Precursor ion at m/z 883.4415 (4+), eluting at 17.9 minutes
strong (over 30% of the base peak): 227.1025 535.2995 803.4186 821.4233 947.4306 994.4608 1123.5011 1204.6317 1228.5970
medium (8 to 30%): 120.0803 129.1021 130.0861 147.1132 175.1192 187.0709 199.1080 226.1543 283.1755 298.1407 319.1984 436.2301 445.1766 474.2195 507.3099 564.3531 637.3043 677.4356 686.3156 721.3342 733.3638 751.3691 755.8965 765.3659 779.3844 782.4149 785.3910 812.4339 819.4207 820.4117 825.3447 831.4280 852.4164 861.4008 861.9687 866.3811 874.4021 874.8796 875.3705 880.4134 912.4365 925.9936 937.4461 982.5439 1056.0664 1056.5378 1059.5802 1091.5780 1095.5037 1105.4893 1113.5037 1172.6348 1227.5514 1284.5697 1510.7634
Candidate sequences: {"AQVHVSEEGGEPEAM(ox)LQVLGPKPALPEGTEDTAK": "confident"}
Modifications: oxidation on M15
Molecular formula: C151H244N40O55S
Calculated mass: 3529.7246 Da
Error: +3.5 ppm
Share of listed intensity explained: 69%
Protein's organism: Mus musculus
Assignments:
m/z 1123.5011: b11+
m/z 803.4186: y23+++
m/z 947.4306: y9+
m/z 227.1025: internal-EP
m/z 994.4608: b10+
m/z 535.2995: b5+
m/z 1204.6317: y23++
m/z 1228.5970: y12+
m/z 880.4134: b8+
m/z 474.2195: y9++
m/z 129.1021: y1-H2O+
m/z 1091.5780: y21++
m/z 436.2301: b4+
m/z 982.5439: y19++
m/z 925.9936: y18++
m/z 861.9687: y17++
m/z 199.1080: internal-EP-CO
m/z 298.1407: internal-PEA
m/z 755.8965: y15++
m/z 721.3342: y7+
m/z 226.1543: internal-PK
m/z 937.4461: b9+
m/z 187.0709: internal-EG
m/z 812.4339: y16++
m/z 147.1132: y1+
m/z 445.1766: internal-PEAM(ox)
m/z 283.1755: internal-GPK
m/z 1095.5037: a11+
m/z 751.3691: b7+
m/z 1056.0664: y20++
m/z 852.4164: a8+
m/z 1059.5802: y21-CH4SO++
m/z 1510.7634: y15+
m/z 686.3156: internal-PEAM(ox)LQ
m/z 1105.4893: b11-H2O+
m/z 733.3638: b7-H2O+
m/z 130.0861: y1-NH3+
m/z 319.1984: y3+

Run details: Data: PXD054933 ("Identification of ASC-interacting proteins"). The origin of the sample is Mus musculus. Immunoprecipitation-mass spectrometry with an anti-ASC antibody was used to find proteins that interact with ASC during NLRP3 inflammasome stimulation. Wild-type and Asc knockout mouse bone marrow-derived macrophages were stimulated with LPS and ATP. The knockout IP serves as the background control. BMDMs primed with LPS (500 ng/mL, 4 h) then ATP (5 mM, 20 min); lysates immunoprecipitated with anti-ASC antibody; LC-MS/MS on Q Exactive HF. Sample details: material: bone marrow-derived macrophages; genotype: wild type; treatment: LPS plus ATP; dose: LPS 500 ng/mL, ATP 5 mM; extract: anti-ASC immunoprecipitation. The enzyme used for digestion was trypsin. Note that the data were acquired on Q Exactive HF with HCD fragmentation.